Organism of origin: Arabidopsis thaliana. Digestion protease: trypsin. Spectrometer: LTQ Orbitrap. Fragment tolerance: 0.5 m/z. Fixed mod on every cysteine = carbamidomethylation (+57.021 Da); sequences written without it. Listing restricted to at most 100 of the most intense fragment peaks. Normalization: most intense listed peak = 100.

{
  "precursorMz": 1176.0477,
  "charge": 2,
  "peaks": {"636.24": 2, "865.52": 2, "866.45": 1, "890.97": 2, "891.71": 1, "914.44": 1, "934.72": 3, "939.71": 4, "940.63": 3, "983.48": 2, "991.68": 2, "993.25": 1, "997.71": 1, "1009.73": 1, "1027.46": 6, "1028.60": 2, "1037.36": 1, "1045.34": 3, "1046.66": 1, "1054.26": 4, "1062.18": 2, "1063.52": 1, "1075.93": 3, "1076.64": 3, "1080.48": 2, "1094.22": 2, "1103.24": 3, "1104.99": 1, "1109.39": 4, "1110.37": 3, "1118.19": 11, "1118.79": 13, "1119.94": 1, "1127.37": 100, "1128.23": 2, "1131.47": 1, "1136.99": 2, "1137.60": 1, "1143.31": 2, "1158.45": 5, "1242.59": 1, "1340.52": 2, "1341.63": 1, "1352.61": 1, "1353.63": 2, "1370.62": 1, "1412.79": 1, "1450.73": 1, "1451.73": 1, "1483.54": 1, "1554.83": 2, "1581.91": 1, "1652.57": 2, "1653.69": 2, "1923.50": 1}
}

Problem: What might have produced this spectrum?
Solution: TVANSPEALQS(+79.97)PHSSESAFALK - 85%; or TVANSPEALQSPHSS(+79.97)ESAFALK - 5%; or TVANSPEALQSPHS(+79.97)SESAFALK - 5%

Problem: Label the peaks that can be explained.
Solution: 1340.52 (y12); 1075.93 (y20++); 1103.24 (b21++); 1242.59 (y12-H3PO4); 1370.62 (y13-H3PO4); 1554.83 (y15-H3PO4); 934.72 (y18-H3PO4++); 1080.48 (b11-H3PO4); 1054.26 (b21-H3PO4++); 1127.37 (parent-H3PO4++); 1341.63 (y12 isotope)

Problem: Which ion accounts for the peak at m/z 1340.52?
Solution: The peak at m/z 1340.52 is the ion y12, which here means the last 12 residues (SPHSSESAFALK), charge 1+.

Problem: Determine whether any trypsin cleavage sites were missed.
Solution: None.